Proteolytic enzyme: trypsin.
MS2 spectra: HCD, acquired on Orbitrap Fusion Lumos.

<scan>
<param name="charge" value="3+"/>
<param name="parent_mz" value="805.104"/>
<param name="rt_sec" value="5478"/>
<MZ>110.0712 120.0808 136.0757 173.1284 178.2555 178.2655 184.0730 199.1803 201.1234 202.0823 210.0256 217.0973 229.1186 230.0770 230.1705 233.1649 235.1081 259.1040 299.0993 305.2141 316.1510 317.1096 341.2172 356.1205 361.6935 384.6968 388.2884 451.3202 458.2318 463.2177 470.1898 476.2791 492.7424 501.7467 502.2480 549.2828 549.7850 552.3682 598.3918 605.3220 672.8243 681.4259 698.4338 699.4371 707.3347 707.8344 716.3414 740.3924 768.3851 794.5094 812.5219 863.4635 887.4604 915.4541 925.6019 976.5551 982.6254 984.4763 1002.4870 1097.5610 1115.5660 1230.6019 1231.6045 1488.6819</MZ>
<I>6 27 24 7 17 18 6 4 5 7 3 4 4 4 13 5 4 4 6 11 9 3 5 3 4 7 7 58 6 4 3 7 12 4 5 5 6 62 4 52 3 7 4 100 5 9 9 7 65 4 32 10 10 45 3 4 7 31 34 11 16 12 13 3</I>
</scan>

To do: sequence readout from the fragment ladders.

With a charge of 3+, the precursor at m/z 805.104 amounts to 2412.290 Da as a neutral molecule.

Start at 19.018 (water plus a proton) and follow the y series from the C-terminus:
y1 451.3202: +432.3024 = K(+304.21)
y2 552.3682: +101.0480 = T
y3 699.4371: +147.0689 = F
y4 812.5219: +113.0848 = L/I
y5 925.6019: +113.0800 = L/I
y6 982.6254: +57.0235 = G
Interval from the last y ion to the full peptide (MH+): 1430.67 = a stretch of undetermined residues

From the N-terminus, the b series, with one proton (1.007) as its origin:
b2 476.2791: +475.2718 = a gap that may be G + N, after taking off the terminal +304.21 (this step gives no order)
b3 605.3220: +129.0429 = E
b4 768.3851: +163.0631 = Y
b5 915.4541: +147.0690 = F
b6 1002.4870: +87.0329 = S
b7 1115.5660: +113.0790 = L/I
b8 1230.6019: +115.0359 = D
b ion 1488.6819: +258.0800 = possibly E + E

Given the precursor mass, the b ion at 1230.6019 and the y ion at 982.6254 break bonds that are 201.08 apart: a gap that may be N + S (this step gives no order)

Together the steps give <475.2718>EYFSLD<201.08>GLLFTK(tmtpro), with each open stretch written as its mass. Each L may be isoleucine.

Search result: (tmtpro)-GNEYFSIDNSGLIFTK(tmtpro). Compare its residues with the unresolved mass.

475.2718 = (tmtpro)-GN (calculated 475.272)
201.08 = NS (calculated 201.075)
Whole peptide: calculated 2412.282 Da, measured 2412.290.

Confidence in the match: confident
Fragment matches: 120.0808 -> immonium F | 136.0757 -> immonium Y | 173.1284 -> int(SI-CO) | 184.0730 -> int(NS-H2O) | 201.1234 -> int(SI) | 202.0823 -> int(NS) | 217.0973 -> int(FS-H2O) | 229.1186 -> int(ID) | 230.0770 -> int(DN) | 235.1081 -> int(FS) | 259.1040 -> int(NSG) | 299.0993 -> int(DNS-H2O) | 305.2141 -> cleaved tag | 316.1510 -> int(SID) | 317.1096 -> int(DNS) | 341.2172 -> y3-H2O++ | 451.3202 -> y1 | 463.2177 -> int(FSID) | 476.2791 -> b2 | 552.3682 -> y2 | 605.3220 -> b3 | 681.4259 -> y3-H2O | 699.4371 -> y3 | 740.3924 -> a4 | 768.3851 -> b4 | 794.5094 -> y4-H2O | 812.5219 -> y4 | 887.4604 -> a5 | 915.4541 -> b5 | 925.6019 -> y5 | 982.6254 -> y6 | 984.4763 -> b6-H2O | 1002.4870 -> b6 | 1097.5610 -> b7-H2O | 1115.5660 -> b7 | 1230.6019 -> b8 | 1231.6045 -> b8 13C | 1488.6819 -> b11